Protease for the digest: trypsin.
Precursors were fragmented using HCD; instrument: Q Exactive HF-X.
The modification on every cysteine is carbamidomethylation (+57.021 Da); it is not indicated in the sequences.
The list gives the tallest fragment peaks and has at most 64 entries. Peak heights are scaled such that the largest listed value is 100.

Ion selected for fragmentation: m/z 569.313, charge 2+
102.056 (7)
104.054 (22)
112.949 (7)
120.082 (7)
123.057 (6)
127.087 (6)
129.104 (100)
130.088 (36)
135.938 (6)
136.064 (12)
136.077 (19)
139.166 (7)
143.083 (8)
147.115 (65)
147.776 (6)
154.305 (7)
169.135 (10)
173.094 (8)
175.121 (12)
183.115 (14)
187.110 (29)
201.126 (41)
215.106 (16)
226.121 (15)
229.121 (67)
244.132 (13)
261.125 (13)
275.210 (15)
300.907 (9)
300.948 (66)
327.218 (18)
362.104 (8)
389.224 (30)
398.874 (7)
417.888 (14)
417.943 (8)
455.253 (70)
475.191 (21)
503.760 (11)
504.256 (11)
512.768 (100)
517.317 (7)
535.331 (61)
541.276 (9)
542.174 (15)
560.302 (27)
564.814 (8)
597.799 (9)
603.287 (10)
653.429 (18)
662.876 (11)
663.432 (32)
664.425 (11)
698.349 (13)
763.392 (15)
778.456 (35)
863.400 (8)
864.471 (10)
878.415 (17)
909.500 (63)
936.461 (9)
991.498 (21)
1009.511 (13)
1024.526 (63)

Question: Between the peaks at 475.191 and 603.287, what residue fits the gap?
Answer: The step is 128.096; lysine (K) has residue mass 128.095 and matches it.

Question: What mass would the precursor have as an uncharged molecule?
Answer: Neutral mass: 1136.611 Da; formula: (m/z − 1.00728) × 2.

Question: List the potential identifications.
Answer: IDMDKPYKK
Estimated probability: 99%

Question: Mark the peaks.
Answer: 104.054 [imm. M] | 129.104 [y1-H2O] | 130.088 [y1-NH3] | 136.077 [imm. Y] | 147.115 [y1] | 201.126 [a2] | 229.121 [b2] | 244.132 [internal-DK] | 261.125 [internal-PY] | 275.210 [y2] | 362.104 [internal-DMD] | 389.224 [internal-KPY] | 455.253 [y7²⁺] | 475.191 [b4] | 503.760 [y8-H2O²⁺] | 504.256 [y8-NH3²⁺] | 512.768 [y8²⁺] | 517.317 [y4-H2O] | 535.331 [y4] | 560.302 [p-H2O²⁺] | 603.287 [b5] | 663.432 [y5] | 778.456 [y6] | 863.400 [b7] | 909.500 [y7] | 991.498 [b8] | 1024.526 [y8]

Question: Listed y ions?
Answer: y1, y2, y4, y5, y6, y7 and y8.

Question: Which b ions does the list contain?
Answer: b2, b4, b5, b7 and b8.